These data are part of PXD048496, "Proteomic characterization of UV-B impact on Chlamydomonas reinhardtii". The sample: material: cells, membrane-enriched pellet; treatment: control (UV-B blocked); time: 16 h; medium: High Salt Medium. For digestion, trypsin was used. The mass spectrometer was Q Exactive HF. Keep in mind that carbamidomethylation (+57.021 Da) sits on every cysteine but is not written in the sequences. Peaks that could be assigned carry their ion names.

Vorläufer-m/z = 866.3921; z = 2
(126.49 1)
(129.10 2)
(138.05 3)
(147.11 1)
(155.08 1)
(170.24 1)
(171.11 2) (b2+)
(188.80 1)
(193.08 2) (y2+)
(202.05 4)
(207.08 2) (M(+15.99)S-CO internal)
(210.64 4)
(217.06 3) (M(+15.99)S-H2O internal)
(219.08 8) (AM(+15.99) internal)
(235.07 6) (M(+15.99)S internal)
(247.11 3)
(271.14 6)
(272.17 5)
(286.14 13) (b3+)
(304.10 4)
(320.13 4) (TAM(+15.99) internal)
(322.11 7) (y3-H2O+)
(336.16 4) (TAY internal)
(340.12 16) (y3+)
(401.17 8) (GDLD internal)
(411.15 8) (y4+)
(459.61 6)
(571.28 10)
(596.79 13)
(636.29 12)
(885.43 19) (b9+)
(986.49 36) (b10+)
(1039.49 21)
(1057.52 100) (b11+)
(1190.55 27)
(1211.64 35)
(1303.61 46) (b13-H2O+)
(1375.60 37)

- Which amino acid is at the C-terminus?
  Serine [S].

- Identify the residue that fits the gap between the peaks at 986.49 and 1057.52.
  The step is 71.03; alanine (A) has residue mass 71.04 and matches it.

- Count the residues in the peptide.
  The peptide has 17 residues.

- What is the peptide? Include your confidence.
  LGDLDAKGDTAYTAM(+15.99)SS
Certainty: 99%